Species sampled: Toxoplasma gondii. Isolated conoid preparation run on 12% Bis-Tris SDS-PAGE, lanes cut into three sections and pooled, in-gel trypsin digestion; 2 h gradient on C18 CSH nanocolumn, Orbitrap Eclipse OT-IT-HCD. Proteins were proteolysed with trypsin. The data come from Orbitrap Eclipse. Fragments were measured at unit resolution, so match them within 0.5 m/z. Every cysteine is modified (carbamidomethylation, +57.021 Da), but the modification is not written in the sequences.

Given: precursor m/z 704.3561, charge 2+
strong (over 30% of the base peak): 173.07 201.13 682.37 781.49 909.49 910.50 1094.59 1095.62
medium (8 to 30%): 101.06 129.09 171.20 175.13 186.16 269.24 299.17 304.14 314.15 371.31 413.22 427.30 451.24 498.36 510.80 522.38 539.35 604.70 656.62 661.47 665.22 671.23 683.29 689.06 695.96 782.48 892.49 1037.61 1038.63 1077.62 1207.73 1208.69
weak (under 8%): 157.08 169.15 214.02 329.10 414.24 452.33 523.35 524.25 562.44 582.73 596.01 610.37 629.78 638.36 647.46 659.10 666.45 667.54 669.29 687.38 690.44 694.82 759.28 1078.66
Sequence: SLLGQQVCAFER 99%
Mods: only the fixed ones; Precursor error: +0.0 ppm; Organism: Toxoplasma gondii; Neutral mass: 1406.698 Da; Order not shown by the fragments: S1-L2
What each peak is: 175.13 y_1, 304.14 y_2, 451.24 y_3, 522.38 y_4, 682.37 y_5, 781.49 y_6, 909.49 y_7, 1037.61 y_8, 1094.59 y_9, 1207.73 y_10, 604.70 y_10++, 201.13 b_2, 314.15 b_3, 371.31 b_4, 157.08 y_1-H2O, 665.22 y_5-NH3, 892.49 y_7-NH3, 1077.62 y_9-NH3, 610.37 b_6-NH3, 173.07 a_2, 523.35 y_4 isotope, 683.29 y_5 isotope, 782.48 y_6 isotope, 910.50 y_7 isotope, 1038.63 y_8 isotope, 1078.66 y_9-NH3 isotope, 1095.62 y_9 isotope, 1208.69 y_10 isotope